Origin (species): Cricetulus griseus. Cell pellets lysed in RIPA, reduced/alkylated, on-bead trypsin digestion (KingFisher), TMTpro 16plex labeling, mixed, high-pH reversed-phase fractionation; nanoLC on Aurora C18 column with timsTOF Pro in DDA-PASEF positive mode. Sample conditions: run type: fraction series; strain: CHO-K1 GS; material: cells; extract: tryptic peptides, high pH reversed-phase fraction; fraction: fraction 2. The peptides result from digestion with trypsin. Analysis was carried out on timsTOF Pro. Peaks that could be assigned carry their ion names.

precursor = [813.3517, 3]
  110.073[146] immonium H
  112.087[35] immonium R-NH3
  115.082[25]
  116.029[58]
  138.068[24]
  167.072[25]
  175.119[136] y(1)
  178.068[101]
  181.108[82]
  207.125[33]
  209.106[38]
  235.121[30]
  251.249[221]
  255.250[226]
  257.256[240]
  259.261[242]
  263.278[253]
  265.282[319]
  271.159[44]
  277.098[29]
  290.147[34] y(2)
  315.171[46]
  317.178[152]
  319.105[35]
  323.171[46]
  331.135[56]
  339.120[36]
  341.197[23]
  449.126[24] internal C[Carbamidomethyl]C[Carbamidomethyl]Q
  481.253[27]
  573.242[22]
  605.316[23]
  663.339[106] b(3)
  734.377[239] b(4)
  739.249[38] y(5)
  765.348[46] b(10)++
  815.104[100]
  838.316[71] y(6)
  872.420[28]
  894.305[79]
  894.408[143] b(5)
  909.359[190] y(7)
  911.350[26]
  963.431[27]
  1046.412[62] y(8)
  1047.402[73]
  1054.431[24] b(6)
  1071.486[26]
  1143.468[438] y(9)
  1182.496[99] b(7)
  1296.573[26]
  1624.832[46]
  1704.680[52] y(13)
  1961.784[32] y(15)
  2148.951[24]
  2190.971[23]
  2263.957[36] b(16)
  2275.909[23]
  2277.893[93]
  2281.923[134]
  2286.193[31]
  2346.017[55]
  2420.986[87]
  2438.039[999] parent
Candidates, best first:
1. [TMTpro]-GDWAC[Carbamidomethyl]C[Carbamidomethyl]QLPHAVC[Carbamidomethyl]C[Carbamidomethyl]EDR [confident, 99%]
Modifications: a TMTpro tag on the N-terminus, carbamidomethylation on C5, carbamidomethylation on C6, carbamidomethylation on C13 and carbamidomethylation on C14; Elemental formula: C93[13C]7H153N29[15N]2O32S4; Error: -1.0 ppm; Backbone bonds with an ion: 13 of 16; Organism: Cricetulus griseus; Observed mass: 2437.033 Da; Residues whose order the peaks leave open: G1-D2, C13-E15